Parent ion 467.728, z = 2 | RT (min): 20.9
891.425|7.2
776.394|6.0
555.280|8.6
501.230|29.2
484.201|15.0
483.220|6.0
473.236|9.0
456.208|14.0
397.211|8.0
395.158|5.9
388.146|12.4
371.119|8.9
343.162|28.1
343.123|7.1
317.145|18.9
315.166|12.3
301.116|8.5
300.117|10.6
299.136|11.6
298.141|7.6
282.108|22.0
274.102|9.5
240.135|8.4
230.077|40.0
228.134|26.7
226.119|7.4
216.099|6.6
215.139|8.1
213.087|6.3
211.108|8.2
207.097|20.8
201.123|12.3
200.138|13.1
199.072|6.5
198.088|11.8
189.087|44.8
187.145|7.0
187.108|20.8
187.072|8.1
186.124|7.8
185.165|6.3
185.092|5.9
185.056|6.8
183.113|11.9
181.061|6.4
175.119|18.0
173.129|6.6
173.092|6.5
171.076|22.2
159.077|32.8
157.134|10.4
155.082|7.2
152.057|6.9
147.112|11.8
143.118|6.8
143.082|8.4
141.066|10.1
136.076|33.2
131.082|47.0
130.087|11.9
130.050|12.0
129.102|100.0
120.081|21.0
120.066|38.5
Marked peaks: 120.066 -> y1 | 131.082 -> a2 | 141.066 -> b2-H2O | 159.077 -> b2 | 189.087 -> y2-H2O | 207.097 -> y2 | 274.102 -> b3 | 301.116 -> int ADN | 315.166 -> int VQS | 317.145 -> y3-H2O | 343.162 -> int DNL | 371.119 -> b4-NH3 | 388.146 -> b4 | 473.236 -> a5 | 483.220 -> b5-H2O | 484.201 -> b5-NH3 | 501.230 -> b5
Candidate: SADNLVQST
How sure: near certain, 99%
Alternatives: none in contention
Modified residues: none
Calculated monoisotopic mass: 933.4403 Da
Measured neutral mass: 933.441 Da
Termini: one end was not made by the enzyme

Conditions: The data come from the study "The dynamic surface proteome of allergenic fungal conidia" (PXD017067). The sample: organism: Alternaria alternata; material: resting conidia. For digestion, trypsin was used. The mass spectrometer used for acquisition was Q Exactive.